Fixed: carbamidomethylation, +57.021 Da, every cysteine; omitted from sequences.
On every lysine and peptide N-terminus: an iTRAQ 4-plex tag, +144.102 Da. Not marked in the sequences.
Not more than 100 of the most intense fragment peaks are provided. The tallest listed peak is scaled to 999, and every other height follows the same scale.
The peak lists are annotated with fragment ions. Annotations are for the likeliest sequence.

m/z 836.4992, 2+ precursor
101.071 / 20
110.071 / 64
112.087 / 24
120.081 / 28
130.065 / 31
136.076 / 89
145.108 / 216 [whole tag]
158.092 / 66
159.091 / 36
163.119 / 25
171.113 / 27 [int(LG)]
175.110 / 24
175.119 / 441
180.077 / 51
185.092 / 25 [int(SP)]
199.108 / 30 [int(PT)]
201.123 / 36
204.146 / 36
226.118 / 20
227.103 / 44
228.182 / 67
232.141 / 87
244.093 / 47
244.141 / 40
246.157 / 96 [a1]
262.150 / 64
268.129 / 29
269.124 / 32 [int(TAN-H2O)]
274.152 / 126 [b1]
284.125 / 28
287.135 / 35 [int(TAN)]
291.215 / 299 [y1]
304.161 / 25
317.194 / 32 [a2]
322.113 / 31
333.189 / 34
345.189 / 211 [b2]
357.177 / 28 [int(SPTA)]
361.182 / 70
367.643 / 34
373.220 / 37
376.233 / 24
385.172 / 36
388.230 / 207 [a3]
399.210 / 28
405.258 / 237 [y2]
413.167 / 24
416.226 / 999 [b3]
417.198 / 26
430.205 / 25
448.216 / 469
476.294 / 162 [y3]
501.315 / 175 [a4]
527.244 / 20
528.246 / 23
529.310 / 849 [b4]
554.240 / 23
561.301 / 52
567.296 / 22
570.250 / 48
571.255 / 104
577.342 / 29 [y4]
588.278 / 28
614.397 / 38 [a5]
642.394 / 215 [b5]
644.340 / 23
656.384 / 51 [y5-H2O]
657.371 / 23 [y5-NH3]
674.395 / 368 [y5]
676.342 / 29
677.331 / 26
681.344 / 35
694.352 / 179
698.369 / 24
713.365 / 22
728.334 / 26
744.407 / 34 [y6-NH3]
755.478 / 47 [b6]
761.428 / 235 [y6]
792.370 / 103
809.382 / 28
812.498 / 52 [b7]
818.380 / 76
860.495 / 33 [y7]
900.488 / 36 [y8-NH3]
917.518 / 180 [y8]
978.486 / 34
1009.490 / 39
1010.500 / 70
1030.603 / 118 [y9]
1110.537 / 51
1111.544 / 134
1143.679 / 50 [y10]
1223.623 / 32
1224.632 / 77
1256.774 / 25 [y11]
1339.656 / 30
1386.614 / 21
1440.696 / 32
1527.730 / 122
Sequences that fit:
- EAALILGVSPTANK: 0.99
Mods: only the fixed ones | Molecular formula: C69[13C]6H130N18[15N]2O22 | Mass error: +1.7 ppm | Explained intensity: 58% | Bond coverage: 13 of 13 | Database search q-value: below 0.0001 | Protein match: Mitochondrial import inner membrane translocase subunit TIM14 (Dnajc19, Q9CQV7) | Protein positions: 62-75 | Organism: Mus musculus | Order not fixed by the main ion series: none

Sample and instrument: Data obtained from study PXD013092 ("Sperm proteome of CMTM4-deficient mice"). The sample was taken from Mus musculus. Recorded for this sample: material: sperm; itraq mix: Cmtm4 knockout and wild type. Protein cleavage by trypsin. The data come from Q Exactive.